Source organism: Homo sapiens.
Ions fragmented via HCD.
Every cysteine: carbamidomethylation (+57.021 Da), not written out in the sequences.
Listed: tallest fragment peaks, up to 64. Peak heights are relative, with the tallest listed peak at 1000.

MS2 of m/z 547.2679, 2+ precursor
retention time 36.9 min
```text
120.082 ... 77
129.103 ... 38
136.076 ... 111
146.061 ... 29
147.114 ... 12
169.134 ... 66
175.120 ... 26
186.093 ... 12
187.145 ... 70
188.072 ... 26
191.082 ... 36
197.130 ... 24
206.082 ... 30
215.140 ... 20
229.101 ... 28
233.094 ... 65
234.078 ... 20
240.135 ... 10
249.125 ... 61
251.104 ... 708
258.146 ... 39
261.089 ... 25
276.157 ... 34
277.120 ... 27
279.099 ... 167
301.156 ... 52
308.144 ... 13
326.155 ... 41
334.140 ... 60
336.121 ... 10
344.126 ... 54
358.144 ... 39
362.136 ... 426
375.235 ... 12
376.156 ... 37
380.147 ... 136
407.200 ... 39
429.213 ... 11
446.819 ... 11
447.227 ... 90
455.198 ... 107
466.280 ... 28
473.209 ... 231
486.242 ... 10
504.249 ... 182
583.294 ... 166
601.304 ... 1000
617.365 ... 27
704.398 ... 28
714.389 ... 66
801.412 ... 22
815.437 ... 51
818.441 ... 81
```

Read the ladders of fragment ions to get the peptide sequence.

Precursor at m/z 547.2679 and 2+, hence neutral mass 1092.521 Da.

y fragments, read from the C-terminus, starting with one water and one proton (19.018):
y1 147.114: +128.096 = K
y2 276.157: +129.043 = E
y3 407.200: +131.043 = M
y4 504.249: +97.049 = P
y5 601.304: +97.055 = P
y6 714.389: +113.085 = L/I
y7 815.437: +101.048 = T
Subtract the last y ion from the whole peptide (MH+): 278.09 = a gap, perhaps D + Y, or F + M, or M + M(+15.99)

Stepping through the b ions from the N-terminus, beginning from a proton (1.007):
b2 279.099: +278.092 = a gap, perhaps D + Y, or F + M, or M + M(+15.99)
b3 380.147: +101.048 = T

Reading, N- to C-terminus: [278.092 Da]TLPPMEK (unresolved stretches are given as masses). L stands for leucine or isoleucine, which have the same mass.

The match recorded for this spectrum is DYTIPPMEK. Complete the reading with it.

DY accounts for the 278.092 gap (calc. 278.090).
Peptide mass: 1092.516 Da (calculated).

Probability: 0.99
Matched peaks:
mz,ion
147.11,y1
276.16,y2
407.20,y3
504.25,y4
601.30,y5
301.16,y5++
714.39,y6
815.44,y7
279.10,b2
380.15,b3
129.10,y1-H2O
258.15,y2-H2O
486.24,y4-H2O
583.29,y5-H2O
261.09,b2-H2O
362.14,b3-H2O
251.10,a2
187.15,internal-TI-CO
197.13,internal-TI-H2O
215.14,internal-TI
229.10,internal-PM
326.16,internal-PPM
358.14,internal-PME
455.20,internal-PPME
136.08,immonium Y